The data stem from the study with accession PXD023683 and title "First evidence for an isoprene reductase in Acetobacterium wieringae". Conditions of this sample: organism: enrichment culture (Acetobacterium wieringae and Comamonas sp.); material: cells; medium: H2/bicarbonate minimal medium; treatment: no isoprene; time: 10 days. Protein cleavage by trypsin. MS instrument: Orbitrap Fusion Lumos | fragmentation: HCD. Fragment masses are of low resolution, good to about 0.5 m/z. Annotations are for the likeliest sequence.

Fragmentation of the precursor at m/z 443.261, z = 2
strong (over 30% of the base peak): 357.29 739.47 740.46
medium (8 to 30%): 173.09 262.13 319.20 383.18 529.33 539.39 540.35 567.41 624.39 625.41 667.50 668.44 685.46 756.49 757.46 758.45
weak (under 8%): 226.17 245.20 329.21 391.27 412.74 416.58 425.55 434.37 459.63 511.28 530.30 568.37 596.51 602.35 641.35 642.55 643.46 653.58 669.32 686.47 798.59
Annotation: 262.13 y2 +DK, 319.20 y3 +G, 529.33 y5 +PL, 685.46 y6 +R, 798.59 y7 +L, 357.29 b3 +SLR, 567.41 b5 +PL, 624.39 b6 +G, 739.47 b7 +D, 245.20 y2-NH3, 511.28 y5-H2O, 667.50 y6-H2O, 173.09 a2, 329.21 a3, 539.39 a5, 596.51 a6, 434.37 precursor-H2O 2+, 530.30 y5 isotope, 568.37 b5 isotope, 625.41 b6 isotope, 686.47 y6 isotope, 740.46 b7 isotope
Leading candidate: SLRPLGDK (confident)
Mods: none
Calculated monoisotopic mass: 884.5080 Da
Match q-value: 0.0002
Precursor neutral mass: 884.507 Da
Residues the ladder does not order: P4-L5